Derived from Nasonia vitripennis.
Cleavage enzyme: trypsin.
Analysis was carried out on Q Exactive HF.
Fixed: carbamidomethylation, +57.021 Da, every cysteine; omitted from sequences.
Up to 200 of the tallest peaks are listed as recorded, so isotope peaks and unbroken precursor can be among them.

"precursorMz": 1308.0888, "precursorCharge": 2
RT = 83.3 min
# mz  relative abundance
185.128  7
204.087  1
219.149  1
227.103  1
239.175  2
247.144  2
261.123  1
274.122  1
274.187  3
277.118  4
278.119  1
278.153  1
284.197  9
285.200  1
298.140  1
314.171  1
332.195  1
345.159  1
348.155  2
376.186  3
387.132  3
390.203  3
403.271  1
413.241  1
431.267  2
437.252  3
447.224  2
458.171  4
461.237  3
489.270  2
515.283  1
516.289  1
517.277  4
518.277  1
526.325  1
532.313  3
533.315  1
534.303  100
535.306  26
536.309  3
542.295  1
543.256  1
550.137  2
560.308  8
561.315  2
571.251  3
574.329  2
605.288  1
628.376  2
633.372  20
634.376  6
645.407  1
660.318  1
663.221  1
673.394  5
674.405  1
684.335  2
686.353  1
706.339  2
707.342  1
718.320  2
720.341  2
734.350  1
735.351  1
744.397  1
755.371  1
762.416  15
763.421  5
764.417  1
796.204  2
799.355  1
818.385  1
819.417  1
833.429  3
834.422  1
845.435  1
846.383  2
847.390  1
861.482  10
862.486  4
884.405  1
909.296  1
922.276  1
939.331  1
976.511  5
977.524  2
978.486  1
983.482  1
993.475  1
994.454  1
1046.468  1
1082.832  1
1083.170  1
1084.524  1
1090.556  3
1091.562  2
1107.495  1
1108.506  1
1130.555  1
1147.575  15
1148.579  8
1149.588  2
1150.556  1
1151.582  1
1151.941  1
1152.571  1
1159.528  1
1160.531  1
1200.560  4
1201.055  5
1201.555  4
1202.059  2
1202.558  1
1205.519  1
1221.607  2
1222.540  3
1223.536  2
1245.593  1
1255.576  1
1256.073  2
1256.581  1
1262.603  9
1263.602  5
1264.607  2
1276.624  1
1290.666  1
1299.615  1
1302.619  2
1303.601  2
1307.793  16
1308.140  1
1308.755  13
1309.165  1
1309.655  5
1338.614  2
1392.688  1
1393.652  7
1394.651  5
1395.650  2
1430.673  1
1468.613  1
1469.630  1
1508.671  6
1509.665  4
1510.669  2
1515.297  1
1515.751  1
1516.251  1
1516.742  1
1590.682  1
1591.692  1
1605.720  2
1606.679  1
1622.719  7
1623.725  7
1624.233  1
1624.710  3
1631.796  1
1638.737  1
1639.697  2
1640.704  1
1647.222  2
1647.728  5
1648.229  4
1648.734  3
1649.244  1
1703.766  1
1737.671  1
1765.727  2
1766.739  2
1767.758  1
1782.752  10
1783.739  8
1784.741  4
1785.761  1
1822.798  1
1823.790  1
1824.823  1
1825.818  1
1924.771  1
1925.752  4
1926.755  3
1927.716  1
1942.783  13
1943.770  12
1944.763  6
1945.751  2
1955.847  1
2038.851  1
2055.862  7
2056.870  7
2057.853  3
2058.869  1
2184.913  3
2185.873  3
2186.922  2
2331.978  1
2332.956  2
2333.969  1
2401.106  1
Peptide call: ALVFELCCNDMDGNDVEVPYVR [high]
Mods: only the fixed ones
Elemental formula: C111H171N29O38S3
Precursor mass error: +4.9 ppm
Bonds covered: 19 of 21
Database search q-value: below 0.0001
Protein: E1 ubiquitin-activating enzyme (A0A7M7T829)
Precursor neutral mass: 2614.163 Da
Stretches of unproven order: A1-L2, V21-R22
Fragment matches:
* 185.128 = b2
* 219.149 = VF-CO internal
* 247.144 = VF internal
* 261.123 = PY internal
* 274.122 = LC internal
* 274.187 = y2
* 277.118 = FE internal
* 278.119 = FE internal isotope
* 284.197 = b3
* 285.200 = b3 isotope
* 376.186 = VFE internal
* 390.203 = FEL internal
* 403.271 = a4
* 431.267 = b4
* 437.252 = y3
* 489.270 = LVFE internal
* 517.277 = y4-NH3
* 518.277 = y4-NH3 isotope
* 532.313 = a5
* 533.315 = a5 isotope
* 534.303 = y4
* 535.306 = y4 isotope
* 536.309 = y4 2nd isotope
* 542.295 = b5-H2O
* 550.137 = CCND internal
* 560.308 = b5
* 561.315 = b5 isotope
* 633.372 = y5
* 634.376 = y5 isotope
* 673.394 = b6
* 744.397 = y6-H2O
* 762.416 = y6
* 763.421 = y6 isotope
* 833.429 = b7
* 861.482 = y7
* 862.486 = y7 isotope
* 976.511 = y8
* 1090.556 = y9
* 1091.562 = y9 isotope
* 1107.495 = b9
* 1108.506 = b9 isotope
* 1130.555 = y10-NH3
* 1147.575 = y10
* 1148.579 = y10 isotope
* 1149.588 = y10 2nd isotope
* 1205.519 = b10-NH3
* 1222.540 = b10
* 1223.536 = b10 isotope
* 1245.593 = y11-NH3
* 1262.603 = y11
* 1263.602 = y11 isotope
* 1264.607 = y11 2nd isotope
* 1393.652 = y12
* 1394.651 = y12 isotope
* 1395.650 = y12 2nd isotope
* 1468.613 = b12
* 1508.671 = y13
* 1509.665 = y13 isotope
* 1510.669 = y13 2nd isotope
* 1622.719 = y14
* 1623.725 = y14 isotope
* 1737.671 = b15-NH3
* 1765.727 = y15-NH3
* 1766.739 = y15-NH3 isotope
* 1782.752 = y15
* 1924.771 = y16-H2O
* 1925.752 = y16-NH3
* 1926.755 = y16-NH3 isotope
* 1942.783 = y16
* 1943.770 = y16 isotope
* 1944.763 = y16 2nd isotope
* 1945.751 = y16 3rd isotope
* 2038.851 = y17-NH3
* 2055.862 = y17
* 2056.870 = y17 isotope
* 2184.913 = y18
* 2331.978 = y19